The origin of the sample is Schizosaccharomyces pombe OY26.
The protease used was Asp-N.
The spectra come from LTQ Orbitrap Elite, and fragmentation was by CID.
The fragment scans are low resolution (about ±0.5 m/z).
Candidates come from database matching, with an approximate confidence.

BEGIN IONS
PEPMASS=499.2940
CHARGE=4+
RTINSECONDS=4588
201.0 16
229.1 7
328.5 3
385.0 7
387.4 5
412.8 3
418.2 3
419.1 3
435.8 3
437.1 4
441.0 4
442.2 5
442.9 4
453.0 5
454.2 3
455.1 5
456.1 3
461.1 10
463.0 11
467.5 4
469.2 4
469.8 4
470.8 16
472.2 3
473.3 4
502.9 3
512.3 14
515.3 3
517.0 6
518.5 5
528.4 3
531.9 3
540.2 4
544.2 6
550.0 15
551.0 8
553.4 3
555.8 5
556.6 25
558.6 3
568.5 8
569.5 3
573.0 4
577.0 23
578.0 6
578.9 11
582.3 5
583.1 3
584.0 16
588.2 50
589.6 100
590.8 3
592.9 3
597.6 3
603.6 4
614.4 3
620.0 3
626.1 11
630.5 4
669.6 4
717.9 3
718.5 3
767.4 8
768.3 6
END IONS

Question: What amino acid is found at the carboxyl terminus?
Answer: T = threonine.

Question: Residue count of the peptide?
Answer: Residue count: 18.

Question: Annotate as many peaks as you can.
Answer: y5 = 630.5; y10++ = 577.0; y15+++ = 556.6; y16+++ = 589.6; b2 = 229.1; b4 = 442.2; b16+++ = 588.2; b17+++ = 626.1; b5-NH3 = 512.3; b9-H2O++ = 461.1; a2 = 201.0

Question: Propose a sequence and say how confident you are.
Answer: DLVNSKGKPLVGRFLHIT, very strong

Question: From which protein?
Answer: Endopolyphosphatase (ppn1, Q9C1W8), residues 36 to 53.

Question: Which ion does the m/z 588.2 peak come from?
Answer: Peak at m/z 588.2, assigned b16+++: the first 16 residues (DLVNSKGKPLVGRFLH), charge 3+.

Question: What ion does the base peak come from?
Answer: m/z 589.6, ion y16+++, the last 16 residues (VNSKGKPLVGRFLHIT), charge 3+.